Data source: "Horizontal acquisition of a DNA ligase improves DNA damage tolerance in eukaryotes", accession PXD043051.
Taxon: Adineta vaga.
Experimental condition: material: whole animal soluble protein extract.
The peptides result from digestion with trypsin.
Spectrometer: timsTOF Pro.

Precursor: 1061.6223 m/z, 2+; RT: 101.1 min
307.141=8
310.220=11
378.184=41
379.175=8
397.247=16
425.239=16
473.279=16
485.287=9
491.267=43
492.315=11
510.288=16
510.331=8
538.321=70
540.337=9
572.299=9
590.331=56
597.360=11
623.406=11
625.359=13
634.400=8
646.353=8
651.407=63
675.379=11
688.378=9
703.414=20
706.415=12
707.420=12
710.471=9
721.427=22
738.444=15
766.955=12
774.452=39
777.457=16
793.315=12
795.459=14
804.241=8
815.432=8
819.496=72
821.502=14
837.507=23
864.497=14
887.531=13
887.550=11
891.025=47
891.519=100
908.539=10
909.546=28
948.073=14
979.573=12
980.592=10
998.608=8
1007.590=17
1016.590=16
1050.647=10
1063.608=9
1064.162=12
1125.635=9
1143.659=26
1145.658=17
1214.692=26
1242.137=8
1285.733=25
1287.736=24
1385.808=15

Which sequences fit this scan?
IDLPVLSVAAQQIAIVLAC[Carbamidomethyl]K, 0.99

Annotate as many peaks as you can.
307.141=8 y2+
310.220=11 unassigned
378.184=41 y3+
379.175=8 unassigned
397.247=16 PVLS internal
425.239=16 DLPV internal
473.279=16 unassigned
485.287=9 unassigned
491.267=43 y4+
492.315=11 unassigned
510.288=16 unassigned
510.331=8 a5+
538.321=70 b5+
540.337=9 unassigned
572.299=9 unassigned
590.331=56 y5+
597.360=11 unassigned
623.406=11 unassigned
625.359=13 unassigned
634.400=8 unassigned
646.353=8 unassigned
651.407=63 b6+
675.379=11 unassigned
688.378=9 unassigned
703.414=20 y6+
706.415=12 unassigned
707.420=12 unassigned
710.471=9 unassigned
721.427=22 unassigned
738.444=15 b7+
766.955=12 unassigned
774.452=39 y7+
777.457=16 unassigned
793.315=12 unassigned
795.459=14 unassigned
804.241=8 unassigned
815.432=8 unassigned
819.496=72 b8-H2O+
821.502=14 unassigned
837.507=23 b8+
864.497=14 unassigned
887.531=13 y8+
887.550=11 unassigned
891.025=47 y17++
891.519=100 unassigned
908.539=10 b9+
909.546=28 unassigned
948.073=14 unassigned
979.573=12 b10+
980.592=10 unassigned
998.608=8 unassigned
1007.590=17 unassigned
1016.590=16 unassigned
1050.647=10 unassigned
1063.608=9 unassigned
1064.162=12 unassigned
1125.635=9 unassigned
1143.659=26 y10+
1145.658=17 unassigned
1214.692=26 y11+
1242.137=8 unassigned
1285.733=25 y12+
1287.736=24 unassigned
1385.808=15 unassigned

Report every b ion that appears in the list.
b5, b6, b7, b8, b9 and b10.

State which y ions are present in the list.
y2, y3, y4, y5, y6, y7, y8, y10, y11, y12 and y17.

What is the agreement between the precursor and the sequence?
The calculated m/z is 1061.6189, so the error is +3.2 ppm.

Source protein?
AAA+ ATPase domain-containing protein (EDS130_LOCUS21941, A0A814RSU4, Adineta ricciae), residues 2161 to 2180 (other genes whose proteins hold it: 18).